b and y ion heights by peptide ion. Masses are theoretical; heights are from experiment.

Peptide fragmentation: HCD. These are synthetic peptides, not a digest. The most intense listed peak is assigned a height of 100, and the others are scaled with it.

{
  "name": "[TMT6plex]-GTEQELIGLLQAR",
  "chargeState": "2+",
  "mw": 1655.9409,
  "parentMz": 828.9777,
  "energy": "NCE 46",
  "mz_values": [175.119, 246.156, 287.192, 374.215, 388.239, 487.299, 517.282, 600.383, 645.341, 657.404, 770.488, 774.383, 883.572, 887.467, 1000.551, 1012.615, 1057.573, 1140.674, 1170.657, 1269.716],
  "intensity_values": [45, 11, 19, 8, 16, 8, 38, 3, 38, 13, 7, 100, 12, 42, 10, 4, 21, 6, 3, 2],
  "ion": ["y1", "y2", "b1", "y3", "b2", "y4", "b3", "y5", "b4", "y6", "y7", "b5", "y8", "b6", "b7", "y9", "b8", "y10", "b9", "y11"]
}

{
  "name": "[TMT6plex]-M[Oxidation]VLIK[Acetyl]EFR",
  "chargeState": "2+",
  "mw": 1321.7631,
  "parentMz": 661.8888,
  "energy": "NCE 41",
  "mz_values": [175.119, 322.187, 377.206, 451.230, 476.274, 589.358, 621.336, 702.442, 734.420, 847.504, 946.572],
  "intensity_values": [64, 100, 11, 7, 6, 7, 10, 6, 10, 11, 13],
  "ion": ["y1", "y2", "b1", "y3", "b2", "b3", "y4", "b4", "y5", "y6", "y7"]
}

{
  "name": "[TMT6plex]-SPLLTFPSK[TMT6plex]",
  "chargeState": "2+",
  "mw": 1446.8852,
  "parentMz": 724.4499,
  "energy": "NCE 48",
  "mz_values": [317.202, 376.276, 414.255, 463.308, 527.339, 560.361, 640.423, 707.429, 741.471, 808.477, 888.539, 921.561],
  "intensity_values": [100, 51, 10, 23, 55, 94, 32, 18, 12, 7, 2, 3],
  "ion": ["b1", "y1", "b2", "y2", "b3", "y3", "b4", "y4", "b5", "y5", "b6", "y6"]
}

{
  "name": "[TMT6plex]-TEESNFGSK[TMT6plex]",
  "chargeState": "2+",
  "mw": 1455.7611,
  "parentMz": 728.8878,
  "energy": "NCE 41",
  "mz_values": [331.218, 376.276, 460.260, 463.308, 520.329, 589.303, 667.398, 676.335, 781.441, 790.378, 868.473, 937.446, 994.468, 1126.558],
  "intensity_values": [40, 74, 91, 63, 85, 84, 40, 34, 24, 100, 25, 27, 24, 32],
  "ion": ["b1", "y1", "b2", "y2", "y3", "b3", "y4", "b4", "y5", "b5", "y6", "b6", "b7", "y8"]
}

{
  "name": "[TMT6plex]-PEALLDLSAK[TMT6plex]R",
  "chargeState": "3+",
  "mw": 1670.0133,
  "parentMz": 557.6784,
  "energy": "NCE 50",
  "mz_values": [175.119, 266.692, 302.211, 327.223, 345.727, 402.269, 456.266, 459.782, 527.303, 603.414, 608.385, 640.387, 690.446, 753.471, 803.530, 868.498, 918.557, 981.582, 1031.641, 1068.614, 1144.725, 1215.762, 1344.805],
  "intensity_values": [73, 2, 2, 2, 4, 27, 95, 1, 100, 4, 1, 53, 8, 10, 24, 34, 9, 2, 8, 1, 4, 2, 3],
  "ion": ["y1", "y2++", "y3++", "b1", "y4++", "y5++", "b2", "y6++", "b3", "y3", "y9++", "b4", "y4", "b5", "y5", "b6", "y6", "b7", "y7", "b8", "y8", "y9", "y10"]
}

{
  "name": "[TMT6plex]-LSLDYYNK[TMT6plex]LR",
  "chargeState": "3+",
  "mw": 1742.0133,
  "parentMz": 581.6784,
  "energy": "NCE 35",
  "mz_values": [175.119, 288.203, 323.234, 343.254, 380.256, 430.286, 461.787, 543.319, 600.832, 657.374, 658.397, 700.890, 728.416, 759.504, 784.958, 821.461, 984.524],
  "intensity_values": [24, 3, 1, 14, 1, 7, 3, 100, 3, 3, 76, 12, 10, 4, 12, 9, 2],
  "ion": ["y1", "y2", "y3++", "b1", "y4++", "b2", "y5++", "y6++", "y7++", "y8++", "b4", "y9++", "b8++", "y4", "b9++", "b5", "b6"]
}

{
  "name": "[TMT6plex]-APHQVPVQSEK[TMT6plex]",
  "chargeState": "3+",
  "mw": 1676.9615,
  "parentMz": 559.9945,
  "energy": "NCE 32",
  "mz_values": [268.163, 301.207, 332.192, 360.708, 376.276, 381.727, 430.253, 458.769, 479.787, 505.318, 508.303, 535.319, 543.817, 592.350, 663.378, 720.409, 762.446, 819.477, 916.530, 1015.599],
  "intensity_values": [5, 5, 100, 5, 12, 40, 2, 38, 5, 7, 5, 24, 2, 29, 24, 31, 36, 7, 62, 2],
  "ion": ["b3++", "b1", "b4++", "y4++", "y1", "b5++", "b6++", "y6++", "b7++", "y2", "y7++", "b3", "b8++", "y3", "b4", "y4", "b5", "y5", "y6", "y7"]
}

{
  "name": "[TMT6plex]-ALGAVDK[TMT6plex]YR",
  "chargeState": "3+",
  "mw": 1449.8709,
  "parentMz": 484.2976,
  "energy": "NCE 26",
  "mz_values": [175.119, 301.207, 338.182, 348.224, 405.737, 414.291, 455.271, 471.313, 490.790, 519.301, 542.350, 557.355, 575.843, 638.887, 641.418, 756.445],
  "intensity_values": [17, 5, 1, 100, 4, 3, 2, 4, 1, 5, 18, 21, 9, 29, 5, 44],
  "ion": ["y1", "b1", "y2", "y3++", "y4++", "b2", "y5++", "b3", "y6++", "y7++", "b4", "b7++", "y8++", "b8++", "b5", "b6"]
}

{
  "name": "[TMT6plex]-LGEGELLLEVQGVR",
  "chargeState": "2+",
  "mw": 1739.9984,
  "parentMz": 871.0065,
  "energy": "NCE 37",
  "mz_values": [175.119, 331.209, 343.254, 400.276, 459.267, 529.318, 558.336, 586.340, 687.378, 715.382, 800.462, 828.466, 913.547, 941.551, 1026.631, 1054.635, 1155.673, 1183.677, 1212.695, 1282.746, 1341.737, 1398.759, 1566.894],
  "intensity_values": [92, 23, 92, 38, 15, 69, 100, 15, 46, 85, 38, 100, 38, 92, 38, 38, 15, 54, 46, 15, 8, 69, 15],
  "ion": ["y1", "y3", "b1", "b2", "y4", "b3", "y5", "b4", "y6", "b5", "y7", "b6", "y8", "b7", "y9", "b8", "y10", "b9", "y11", "b10", "y12", "y13", "b13"]
}

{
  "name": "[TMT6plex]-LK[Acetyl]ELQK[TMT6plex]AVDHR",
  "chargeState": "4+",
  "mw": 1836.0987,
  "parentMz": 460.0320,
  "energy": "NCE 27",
  "mz_values": [156.593, 175.119, 214.106, 257.184, 263.640, 299.159, 312.178, 318.861, 321.705, 343.254, 361.547, 378.247, 399.242, 414.272, 427.205, 437.952, 442.276, 477.788, 513.360, 526.273, 541.817, 597.310, 598.359, 620.905, 642.402, 656.424, 662.880, 755.486, 763.471],
  "intensity_values": [2, 7, 1, 17, 3, 8, 32, 2, 26, 5, 3, 13, 6, 22, 28, 2, 3, 91, 31, 19, 100, 30, 24, 17, 77, 10, 7, 12, 1],
  "ion": ["y2++", "y1", "y3++", "b2++", "y4++", "y5++", "y2", "y6+++", "b3++", "b1", "y7+++", "b4++", "y8+++", "b6+++", "y3", "b7+++", "b5++", "y6++", "b2", "y4", "y7++", "y5", "y8++", "b6++", "b3", "b7++", "y9++", "b4", "b9++"]
}

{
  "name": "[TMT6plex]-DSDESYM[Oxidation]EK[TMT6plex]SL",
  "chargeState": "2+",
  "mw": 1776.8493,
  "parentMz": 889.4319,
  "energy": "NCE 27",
  "mz_values": [345.197, 432.229, 547.256, 576.392, 676.299, 705.434, 763.331, 780.369, 823.885, 852.470, 926.394, 1102.565, 1202.472, 1231.608, 1346.635, 1433.667],
  "intensity_values": [45, 13, 100, 38, 25, 13, 12, 72, 47, 12, 12, 17, 15, 34, 7, 11],
  "ion": ["b1", "b2", "b3", "y3", "b4", "y4", "b5", "b9++", "b10++", "y5", "b6", "y7", "b8", "y8", "y9", "y10"]
}